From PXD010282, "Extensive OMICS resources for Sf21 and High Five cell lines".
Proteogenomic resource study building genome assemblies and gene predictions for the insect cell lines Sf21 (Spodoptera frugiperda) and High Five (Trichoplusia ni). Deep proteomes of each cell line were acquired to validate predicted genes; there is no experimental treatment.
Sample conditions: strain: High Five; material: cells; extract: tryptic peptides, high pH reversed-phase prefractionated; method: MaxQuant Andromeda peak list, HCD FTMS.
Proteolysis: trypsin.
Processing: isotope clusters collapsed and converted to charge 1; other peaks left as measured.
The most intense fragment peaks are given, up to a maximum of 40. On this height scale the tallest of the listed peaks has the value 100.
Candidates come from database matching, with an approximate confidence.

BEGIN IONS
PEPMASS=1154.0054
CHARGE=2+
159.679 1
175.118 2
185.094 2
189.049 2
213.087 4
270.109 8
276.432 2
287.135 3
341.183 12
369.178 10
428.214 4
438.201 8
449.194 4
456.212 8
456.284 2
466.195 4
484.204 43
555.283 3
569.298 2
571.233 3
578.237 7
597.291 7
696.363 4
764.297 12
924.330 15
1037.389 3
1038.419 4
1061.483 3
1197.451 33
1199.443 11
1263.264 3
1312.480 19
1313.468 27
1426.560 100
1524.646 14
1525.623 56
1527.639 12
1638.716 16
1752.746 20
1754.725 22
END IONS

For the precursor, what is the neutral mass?
2305.996 Da [(m/z − 1.00728) × 2].

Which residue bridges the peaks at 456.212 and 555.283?
Spacing 99.071 -> valine (V), residue mass 99.068.

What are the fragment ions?
175.118 = y1+ +R, 449.194 = y3+ +C(+57.02)N, 578.237 = y4+ +E, 764.297 = y6+ +GE, 924.330 = y7+ +C(+57.02), 1197.451 = y9+ +C(+57.02)L, 1312.480 = y10+ +D, 1524.646 = y12+ +VL, 1752.746 = y14+ +DI, 456.212 = b5+, 555.283 = b6+ +V, 438.201 = b5-H2O+, 428.214 = a5+, 270.109 = internal PDG, 369.178 = internal PDGV, 484.204 = internal PDGVD, 597.291 = internal PDGVDI

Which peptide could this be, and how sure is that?
1. VSPDGVDIVLDC(+57.02)LC(+57.02)GEEC(+57.02)NR - secure

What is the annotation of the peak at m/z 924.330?
That peak, m/z 924.330, is y7+: the last 7 residues (CGEECNR), charge 1+.

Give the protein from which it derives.
Synaptic vesicle membrane protein VAT-1 homolog-like isoform X1 (LOC113503902, A0A7E5WMD6, Trichoplusia ni), residues 251 to 270.

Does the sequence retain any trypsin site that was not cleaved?
None.